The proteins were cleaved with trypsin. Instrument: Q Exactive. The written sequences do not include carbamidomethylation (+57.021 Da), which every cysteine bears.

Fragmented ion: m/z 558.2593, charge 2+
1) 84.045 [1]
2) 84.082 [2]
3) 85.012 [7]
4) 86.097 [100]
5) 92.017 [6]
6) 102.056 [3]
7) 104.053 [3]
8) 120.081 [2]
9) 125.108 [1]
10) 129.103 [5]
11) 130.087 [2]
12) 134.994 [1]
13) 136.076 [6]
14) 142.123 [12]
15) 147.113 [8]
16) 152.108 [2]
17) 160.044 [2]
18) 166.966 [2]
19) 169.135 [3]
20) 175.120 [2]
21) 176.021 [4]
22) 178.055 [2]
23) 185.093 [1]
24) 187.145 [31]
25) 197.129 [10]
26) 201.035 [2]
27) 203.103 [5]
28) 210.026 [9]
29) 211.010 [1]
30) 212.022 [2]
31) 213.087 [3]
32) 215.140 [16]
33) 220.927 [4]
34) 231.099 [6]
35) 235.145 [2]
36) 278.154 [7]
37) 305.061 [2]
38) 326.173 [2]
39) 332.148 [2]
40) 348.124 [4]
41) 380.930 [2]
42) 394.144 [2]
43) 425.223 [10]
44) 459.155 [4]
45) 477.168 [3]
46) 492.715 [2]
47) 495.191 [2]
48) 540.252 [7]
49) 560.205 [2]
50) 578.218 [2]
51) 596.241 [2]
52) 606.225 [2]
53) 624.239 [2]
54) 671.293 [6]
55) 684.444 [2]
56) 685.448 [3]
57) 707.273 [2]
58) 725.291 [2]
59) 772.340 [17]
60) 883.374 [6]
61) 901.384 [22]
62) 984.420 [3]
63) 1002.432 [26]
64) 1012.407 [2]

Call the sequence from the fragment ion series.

Precursor (2+) at m/z 558.2593: neutral mass 1114.504 Da.

y ions read from the C-terminal end; the starting point is water plus a proton (19.018):
y1 147.113: +128.095 = K
y2 278.154: +131.041 = M
y3 425.223: +147.069 = F
y4 540.252: +115.029 = D
y5 671.293: +131.041 = M
y6 772.340: +101.047 = T
y7 901.384: +129.044 = E
y8 1002.432: +101.048 = T
Subtract the last y ion from the whole peptide (MH+): 113.08 = L/I

The match is the peptide ITETMDFMK. Its calculated mass is 1114.504 Da. The mass differences alone cannot distinguish L from I.

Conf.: 0.99
Peak assignments: {"84.045": "Imm-E-18", "84.082": "Imm-K-17", "86.097": "Imm-L/I", "102.056": "Imm-E", "104.053": "Imm-M", "120.081": "Imm-F", "129.103": "y1-18", "130.087": "y1-17", "147.113": "y1", "187.145": "a2", "197.129": "b2-18", "203.103": "TE-28 internal", "213.087": "TE-18 internal", "215.140": "b2", "231.099": "TE internal", "278.154": "y2", "326.173": "b3-18", "332.148": "TET internal", "348.124": "TMD internal", "394.144": "MDF internal", "425.223": "y3", "477.168": "ETMD internal", "492.715": "y8-18(2+)", "495.191": "TMDF internal", "540.252": "y4", "671.293": "y5", "772.340": "y6", "883.374": "y7-18", "901.384": "y7", "984.420": "y8-18", "1002.432": "y8"}